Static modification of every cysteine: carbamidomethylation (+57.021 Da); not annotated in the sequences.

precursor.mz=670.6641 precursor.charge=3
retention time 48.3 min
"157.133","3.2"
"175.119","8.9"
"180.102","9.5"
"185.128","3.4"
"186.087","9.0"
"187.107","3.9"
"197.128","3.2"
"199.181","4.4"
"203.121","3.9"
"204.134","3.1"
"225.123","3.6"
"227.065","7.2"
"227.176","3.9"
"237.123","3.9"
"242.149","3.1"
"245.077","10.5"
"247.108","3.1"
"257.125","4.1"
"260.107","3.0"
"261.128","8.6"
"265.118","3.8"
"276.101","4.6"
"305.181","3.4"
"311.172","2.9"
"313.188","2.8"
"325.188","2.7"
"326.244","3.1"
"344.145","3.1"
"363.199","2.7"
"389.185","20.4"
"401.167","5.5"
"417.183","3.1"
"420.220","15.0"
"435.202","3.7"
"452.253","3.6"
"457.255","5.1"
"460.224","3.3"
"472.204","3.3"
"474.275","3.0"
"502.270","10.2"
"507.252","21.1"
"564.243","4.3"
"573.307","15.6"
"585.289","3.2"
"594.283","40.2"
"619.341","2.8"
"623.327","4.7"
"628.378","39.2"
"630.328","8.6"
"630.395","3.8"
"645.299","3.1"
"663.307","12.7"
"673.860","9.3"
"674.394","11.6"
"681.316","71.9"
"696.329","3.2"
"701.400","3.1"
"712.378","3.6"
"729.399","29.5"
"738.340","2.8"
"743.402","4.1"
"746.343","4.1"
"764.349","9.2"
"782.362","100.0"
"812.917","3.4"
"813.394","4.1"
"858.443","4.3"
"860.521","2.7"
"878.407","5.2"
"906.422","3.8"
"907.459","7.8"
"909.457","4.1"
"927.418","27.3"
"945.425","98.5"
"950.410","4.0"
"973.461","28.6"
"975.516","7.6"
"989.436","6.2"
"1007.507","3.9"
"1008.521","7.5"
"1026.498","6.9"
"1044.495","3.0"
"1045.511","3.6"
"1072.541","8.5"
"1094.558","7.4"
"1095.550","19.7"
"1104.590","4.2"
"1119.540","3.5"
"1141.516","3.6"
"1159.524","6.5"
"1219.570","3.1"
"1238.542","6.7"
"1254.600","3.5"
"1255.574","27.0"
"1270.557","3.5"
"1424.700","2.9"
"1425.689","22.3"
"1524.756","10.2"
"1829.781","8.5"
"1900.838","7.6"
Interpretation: GAGAMVVGICSTYDPEKVR (0.90)
Modifications: only the fixed ones
Chemical formula: C85H140N24O28S2
Calculated monoisotopic mass: 2008.9710 Da
Mass error: -0.3 ppm
Explained intensity: 9%
Backbone bonds with an ion: 9 of 18
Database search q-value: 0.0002
Taxon: Candida albicans
Residues whose order the peaks leave open: G1-G3, M5-V7, G8-I9, T12-Y13, P15-V18
Annotation: 628.378 -> y5, 186.087 -> b3, 175.119 -> y1, 1094.558 -> y9, 743.402 -> y6, 257.125 -> b4, 1007.507 -> y8, 1254.600 -> y10, 1424.700 -> y12, 363.199 -> y6-H2O^2

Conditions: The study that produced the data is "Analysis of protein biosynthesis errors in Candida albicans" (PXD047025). The sample is from Candida albicans. The study develops mass spectrometry and bioinformatics pipelines to detect low-level amino acid misincorporation across the Candida albicans proteome. It compares a wild-type strain with an engineered strain that misincorporates leucine at high levels at CUG codons. Each lysate was split into 8 gel fractions, and the fractions were reinjected using exclusion lists. Conditions of this sample: strain: T0; genotype: wild type; material: cells; medium: YPD; time: exponential phase (OD 1.0-1.5). Peptides were generated by digestion with trypsin. Instrument of acquisition: Q Exactive.